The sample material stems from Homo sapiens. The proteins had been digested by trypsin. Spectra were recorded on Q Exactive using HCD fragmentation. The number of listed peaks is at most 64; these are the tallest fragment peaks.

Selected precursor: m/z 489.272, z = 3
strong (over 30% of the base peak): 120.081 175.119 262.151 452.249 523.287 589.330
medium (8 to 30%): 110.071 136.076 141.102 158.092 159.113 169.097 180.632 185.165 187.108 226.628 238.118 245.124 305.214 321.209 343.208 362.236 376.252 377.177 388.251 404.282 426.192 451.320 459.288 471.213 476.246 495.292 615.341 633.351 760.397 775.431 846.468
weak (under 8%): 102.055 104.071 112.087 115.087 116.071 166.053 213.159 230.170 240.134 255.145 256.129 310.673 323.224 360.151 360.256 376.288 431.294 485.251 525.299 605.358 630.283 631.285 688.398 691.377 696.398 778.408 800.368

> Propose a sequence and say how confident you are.
(tmtpro)-M(ox)APASVLVDSR
Conf.: firm
Other contenders: none found

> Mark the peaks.
175.12 [y_1 +R]; 262.15 [y_2 +S]; 377.18 [y_3 +D]; 476.25 [y_4 +V]; 589.33 [y_5 +L]; 688.40 [y_6 +V]; 775.43 [y_7 +S]; 846.47 [y_8 +A]; 452.25 [b_1 +(tmtpro)-M(ox)]; 523.29 [b_2 +A]; 691.38 [b_4 +PA]; 778.41 [b_5 +S]; 158.09 [y_1-NH3]; 245.12 [y_2-NH3]; 360.15 [y_3-NH3]; 459.29 [b_2-CH4SO]; 760.40 [b_5-H2O]; 495.29 [a_2]; 141.10 [int AP-CO]; 159.11 [int SV-CO]; 169.10 [int AP]; 185.17 [int VL-CO]; 187.11 [int SV]; 213.16 [int VL]; 238.12 [int PAS-H2O]; 240.13 [int APA]; 256.13 [int PAS]; 112.09 [imm R-NH3]; 305.21 [tag ion]

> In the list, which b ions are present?
b1, b2, b4 and b5.